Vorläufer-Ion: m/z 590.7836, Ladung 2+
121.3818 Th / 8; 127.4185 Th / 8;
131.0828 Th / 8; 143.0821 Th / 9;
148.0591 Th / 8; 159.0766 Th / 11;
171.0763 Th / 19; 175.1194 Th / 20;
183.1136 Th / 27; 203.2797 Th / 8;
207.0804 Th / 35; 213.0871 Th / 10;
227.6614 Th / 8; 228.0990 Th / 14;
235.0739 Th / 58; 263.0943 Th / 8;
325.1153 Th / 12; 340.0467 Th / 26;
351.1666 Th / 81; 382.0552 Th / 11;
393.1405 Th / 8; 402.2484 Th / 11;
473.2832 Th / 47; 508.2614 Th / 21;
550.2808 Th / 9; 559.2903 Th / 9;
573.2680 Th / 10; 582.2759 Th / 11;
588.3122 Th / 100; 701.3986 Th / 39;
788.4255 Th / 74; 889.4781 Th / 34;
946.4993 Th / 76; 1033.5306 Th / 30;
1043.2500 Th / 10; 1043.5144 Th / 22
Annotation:
588.3122  y5
946.4993  y9
788.4255  y7
235.0739  b2
473.2832  y4
701.3986  y6
207.0804  a2
889.4781  y8
1033.5306  y10
508.2614  y10-18^2
175.1194  y1
171.0763  b2-64
228.0990  b3-64
582.2759  parent-17^2
402.2484  y3
159.0766  internal-GT
393.1405  b4
131.0828  internal-GT-28
Candidate: M[Oxidation]SGTSIDAQVR 99%
Formula: C46H81N15O19S | Error: -2.3 ppm | Share of listed intensity explained: 68% | Source protein: Formate dehydrogenase (AO090010000579, Q2TWF6) | Species: Aspergillus oryzae | Measured neutral mass: 1179.553 Da | Cleavage: one end was not made by the enzyme | Residues whose order the peaks leave open: Q9-V10

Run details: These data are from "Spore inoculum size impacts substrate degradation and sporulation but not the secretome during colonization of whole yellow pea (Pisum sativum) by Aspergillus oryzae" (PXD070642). Species in the dataset: Lathyrus oleraceus and Aspergillus oryzae RIB40. Sample details: material: aqueous extract of colonized pea; time: 7 days; medium: whole yellow pea (solid-state fermentation). The proteins had been digested by trypsin. Mass spectrometer: Orbitrap Exploris 480.